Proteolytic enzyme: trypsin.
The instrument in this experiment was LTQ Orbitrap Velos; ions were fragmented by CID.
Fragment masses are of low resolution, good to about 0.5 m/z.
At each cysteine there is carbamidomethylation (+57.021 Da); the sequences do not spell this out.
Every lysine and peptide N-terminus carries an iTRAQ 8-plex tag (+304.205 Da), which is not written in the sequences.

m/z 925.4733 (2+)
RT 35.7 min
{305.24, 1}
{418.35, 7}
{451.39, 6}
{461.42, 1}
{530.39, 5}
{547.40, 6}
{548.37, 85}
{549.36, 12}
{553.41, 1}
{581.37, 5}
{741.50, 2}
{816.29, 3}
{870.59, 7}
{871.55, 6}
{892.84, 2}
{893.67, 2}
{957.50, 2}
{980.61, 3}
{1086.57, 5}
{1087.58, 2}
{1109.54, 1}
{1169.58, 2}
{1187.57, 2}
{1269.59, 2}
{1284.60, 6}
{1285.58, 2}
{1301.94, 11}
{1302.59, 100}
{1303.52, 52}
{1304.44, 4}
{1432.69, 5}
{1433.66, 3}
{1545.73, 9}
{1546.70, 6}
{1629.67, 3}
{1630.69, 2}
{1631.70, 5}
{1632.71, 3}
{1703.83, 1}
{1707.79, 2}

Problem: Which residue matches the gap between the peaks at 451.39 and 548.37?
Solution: The separation is 96.98, consistent with proline (P) at residue mass 97.05.

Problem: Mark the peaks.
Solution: 451.39 y1, 548.37 y2, 980.61 y6, 1269.59 y8, 1432.69 y9, 418.35 b1, 581.37 b2, 741.50 b3, 870.59 b4, 957.50 b5, 1086.57 b6, 1187.57 b7, 1302.59 b8, 530.39 y2-H2O, 1169.58 b7-H2O, 1284.60 b8-H2O, 553.41 a2, 549.36 y2 isotope, 1087.58 b6 isotope, 1285.58 b8-H2O isotope, 1303.52 b8 isotope, 1433.66 y9 isotope

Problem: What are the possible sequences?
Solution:
  LYCESETDPK - confident

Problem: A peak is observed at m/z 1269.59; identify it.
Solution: The peak at m/z 1269.59 is assigned to y8, which represents the last 8 residues (CESETDPK), charge 1+.